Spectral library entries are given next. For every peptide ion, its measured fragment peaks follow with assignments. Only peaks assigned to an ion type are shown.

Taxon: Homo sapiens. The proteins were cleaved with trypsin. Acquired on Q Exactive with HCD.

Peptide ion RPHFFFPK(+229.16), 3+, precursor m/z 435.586
120.081; I=100.0 imm F / 473.328; I=68.0 y2 / 376.275; I=49.3 y1 / 391.220; I=40.8 b3 / 230.170; I=30.3 cleaved tag / 538.288; I=22.2 b4 / 657.362; I=17.5 a5 / 510.293; I=16.9 a4
373.209; I=15.7 b3-H2O / 254.161; I=12.9 b2 / 237.167; I=11.8 y2(2+) / 685.356; I=10.3 b5 / 269.647; I=8.1 b4(2+) / 187.108; I=4.8 b3-H2O(2+) / 285.135; I=4.7 int(HF) / 235.118; I=4.5 int(PH)
196.114; I=4.3 b3(2+) / 620.395; I=4.2 y3 / 374.193; I=4.2 b3-NH3 / 237.135; I=4.1 b2-NH3 / 257.140; I=3.8 int(HF-CO)
Conf.: very strong

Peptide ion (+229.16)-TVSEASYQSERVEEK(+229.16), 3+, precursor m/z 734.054
230.170; I=100.0 cleaved tag / 331.218; I=42.7 b1 / 804.430; I=38.0 b6 / 376.276; I=36.0 y1 / 634.361; I=34.1 y3 / 935.470; I=29.5 y14(2+) / 885.938; I=28.2 y13(2+) / 646.362; I=27.8 b4
505.318; I=27.5 y2 / 136.076; I=26.4 imm Y / 430.286; I=25.7 b2 / 717.398; I=23.1 b5 / 445.268; I=20.5 y5(2+) / 303.223; I=17.4 a1 / 777.899; I=15.8 y11(2+) / 1088.578; I=13.9 y7-NH3
967.495; I=13.7 b7 / 786.420; I=12.6 b6-H2O / 728.052; I=12.6 p-H2O(3+) / 517.318; I=11.3 b3 / 949.482; I=11.0 b7-H2O / 912.944; I=10.9 b14(2+) / 872.502; I=9.4 y5-NH3
Conf.: very strong

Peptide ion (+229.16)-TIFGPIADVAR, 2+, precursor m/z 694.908
230.170; I=100.0 cleaved tag / 345.225; I=73.4 y3 / 175.119; I=54.5 y1 / 331.218; I=52.1 b1 / 648.393; I=44.9 b4 / 444.302; I=36.3 b2 / 945.516; I=34.5 y9 / 1044.594; I=29.7 b8
591.371; I=23.9 b3 / 120.081; I=21.8 imm F / 798.448; I=19.6 y8 / 303.223; I=19.1 a1 / 416.307; I=16.2 a2 / 1058.600; I=15.9 y10 / 229.129; I=12.1 y2-NH3 / 397.208; I=10.0 int(PIAD)
741.427; I=9.2 y7 / 158.091; I=9.1 y1-NH3 / 858.534; I=8.9 b6 / 563.378; I=7.8 a3
Conf.: very strong

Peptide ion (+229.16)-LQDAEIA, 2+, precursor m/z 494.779
586.339; I=100.0 b3 / 786.419; I=62.6 b5 / 657.376; I=47.1 b4 / 758.424; I=33.3 a5 / 343.254; I=17.5 b1 / 471.312; I=14.0 b2 / 230.170; I=13.3 cleaved tag / 203.139; I=7.9 y2
315.259; I=7.7 a1 / 629.379; I=5.2 a4 / 201.087; I=2.2 int(AE) / 443.317; I=2.2 a2 / 569.313; I=2.1 b3-NH3
Conf.: strong